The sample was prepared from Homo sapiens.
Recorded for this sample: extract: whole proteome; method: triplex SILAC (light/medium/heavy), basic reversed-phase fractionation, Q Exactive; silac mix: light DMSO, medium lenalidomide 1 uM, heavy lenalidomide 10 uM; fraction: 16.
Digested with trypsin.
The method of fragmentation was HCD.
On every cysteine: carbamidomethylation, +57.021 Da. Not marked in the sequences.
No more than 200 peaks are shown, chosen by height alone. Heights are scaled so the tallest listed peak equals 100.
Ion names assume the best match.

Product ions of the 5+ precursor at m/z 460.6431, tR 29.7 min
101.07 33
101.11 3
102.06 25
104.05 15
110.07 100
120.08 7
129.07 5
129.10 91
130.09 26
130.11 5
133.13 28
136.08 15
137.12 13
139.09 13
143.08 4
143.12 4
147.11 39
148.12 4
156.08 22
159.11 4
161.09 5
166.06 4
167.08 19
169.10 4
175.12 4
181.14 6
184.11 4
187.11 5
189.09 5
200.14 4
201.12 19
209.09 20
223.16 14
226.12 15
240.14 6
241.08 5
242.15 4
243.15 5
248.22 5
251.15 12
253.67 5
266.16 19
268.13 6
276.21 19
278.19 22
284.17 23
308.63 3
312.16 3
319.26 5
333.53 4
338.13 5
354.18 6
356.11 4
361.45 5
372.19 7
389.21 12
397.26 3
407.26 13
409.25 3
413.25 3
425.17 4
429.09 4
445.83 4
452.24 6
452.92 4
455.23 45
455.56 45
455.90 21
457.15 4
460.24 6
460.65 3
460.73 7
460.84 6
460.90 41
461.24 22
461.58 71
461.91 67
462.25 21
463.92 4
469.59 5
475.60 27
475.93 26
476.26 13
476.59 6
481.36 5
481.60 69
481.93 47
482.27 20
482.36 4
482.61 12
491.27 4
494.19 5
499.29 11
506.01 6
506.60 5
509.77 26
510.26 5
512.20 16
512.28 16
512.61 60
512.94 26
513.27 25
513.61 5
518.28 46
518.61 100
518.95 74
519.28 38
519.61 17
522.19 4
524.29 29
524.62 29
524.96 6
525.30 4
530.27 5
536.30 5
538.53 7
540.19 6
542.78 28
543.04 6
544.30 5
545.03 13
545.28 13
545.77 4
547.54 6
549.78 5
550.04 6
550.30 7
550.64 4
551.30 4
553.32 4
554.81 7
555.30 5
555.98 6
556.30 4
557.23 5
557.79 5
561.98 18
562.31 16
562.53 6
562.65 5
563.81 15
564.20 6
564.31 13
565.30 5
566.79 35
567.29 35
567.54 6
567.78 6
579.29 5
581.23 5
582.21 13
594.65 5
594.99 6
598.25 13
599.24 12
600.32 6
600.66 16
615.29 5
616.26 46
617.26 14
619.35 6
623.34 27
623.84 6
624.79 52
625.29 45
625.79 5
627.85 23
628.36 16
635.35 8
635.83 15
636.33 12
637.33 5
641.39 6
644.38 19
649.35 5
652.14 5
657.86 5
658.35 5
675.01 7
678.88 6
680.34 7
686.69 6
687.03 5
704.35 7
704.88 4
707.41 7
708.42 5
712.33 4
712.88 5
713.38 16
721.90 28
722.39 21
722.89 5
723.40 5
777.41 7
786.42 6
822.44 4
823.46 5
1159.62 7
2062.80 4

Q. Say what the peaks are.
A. 147.11: y(1); 284.17: y(2); 397.26: y(3); 563.81: y(9)^2; 627.85: y(10)^2; 721.90: y(12)^2; 481.60: y(12)^3; 524.29: y(13)^3; 561.98: y(14)^3; 600.32: y(15)^3; 243.15: b(2); 372.19: b(3); 616.26: b(5); 308.63: b(5)^2; 129.10: y(1)-18; 130.09: y(1)-17; 266.16: y(2)-18; 554.81: y(9)-18^2; 555.30: y(9)-17^2; 713.38: y(12)-17^2; 777.41: y(13)-17^2; 226.12: b(2)-17; 354.18: b(3)-18; 598.25: b(5)-18; 599.24: b(5)-17; 460.65: p^5; 101.07: Imm-Q; 101.11: Imm-K; 102.06: Imm-E; 110.07: Imm-H; 120.08: Imm-F; 130.11: y(1)-18 iso1; 148.12: y(1) iso1; 460.84: p^5 iso1; 481.93: y(12)^3 iso1; 482.27: y(12)^3 iso2; 524.62: y(13)^3 iso1; 524.96: y(13)^3 iso2; 562.31: y(14)^3 iso1; 562.65: y(14)^3 iso2; 564.31: y(9)^2 iso1; 617.26: b(5) iso1; 628.36: y(10)^2 iso1; 722.39: y(12)^2 iso1; 722.89: y(12)^2 iso2; 723.40: y(12)^2 iso3

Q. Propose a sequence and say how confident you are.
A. NKEEDLQSTKEERFPAIHK
Assignment confidence: 0.99
Alternatives: none close

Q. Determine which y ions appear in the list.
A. y1, y2, y3, y9, y10, y12, y13, y14 and y15.

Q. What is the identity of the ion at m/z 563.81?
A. The identity of the m/z 563.81 peak is y(9)^2: the last 9 residues (EERFPAIHK), charge 2+.